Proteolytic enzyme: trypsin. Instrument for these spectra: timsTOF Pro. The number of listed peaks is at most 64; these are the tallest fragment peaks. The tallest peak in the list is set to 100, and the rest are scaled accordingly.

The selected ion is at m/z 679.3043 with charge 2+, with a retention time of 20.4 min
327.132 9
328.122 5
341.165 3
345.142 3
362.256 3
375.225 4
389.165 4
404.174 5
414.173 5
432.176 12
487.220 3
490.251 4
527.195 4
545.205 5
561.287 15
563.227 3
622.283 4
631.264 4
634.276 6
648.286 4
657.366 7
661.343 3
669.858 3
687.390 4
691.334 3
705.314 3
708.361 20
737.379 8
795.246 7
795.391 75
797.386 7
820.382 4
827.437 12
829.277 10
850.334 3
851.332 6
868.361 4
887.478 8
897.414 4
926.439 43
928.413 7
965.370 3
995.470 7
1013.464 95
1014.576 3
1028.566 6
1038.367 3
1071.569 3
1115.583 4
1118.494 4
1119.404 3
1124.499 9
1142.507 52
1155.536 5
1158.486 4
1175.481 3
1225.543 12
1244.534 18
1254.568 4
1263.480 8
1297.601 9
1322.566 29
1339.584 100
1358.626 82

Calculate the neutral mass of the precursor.
1356.594 Da; that is (m/z − 1.00728) times 2.

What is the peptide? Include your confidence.
NTESMSFADVEK
Est. probability: 0.99

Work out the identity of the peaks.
{"375.225": "y3", "490.251": "y4", "561.287": "y5", "708.361": "y6", "795.391": "y7", "926.439": "y8", "1013.464": "y9", "1142.507": "y10", "622.283": "y11++", "345.142": "b3", "432.176": "b4", "868.361": "b8", "691.334": "y6-NH3", "995.470": "y9-H2O", "1124.499": "y10-H2O", "1225.543": "y11-H2O", "327.132": "b3-H2O", "545.205": "b5-H2O", "850.334": "b8-H2O", "851.332": "b8-NH3", "965.370": "b9-H2O"}

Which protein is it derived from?
dihydrolipoyllysine-residue succinyltransferase (L917_15989, W2KHP8), residues 420 to 431 (shared; other genes: 5).

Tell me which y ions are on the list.
y3, y4, y5, y6, y7, y8, y9, y10 and y11.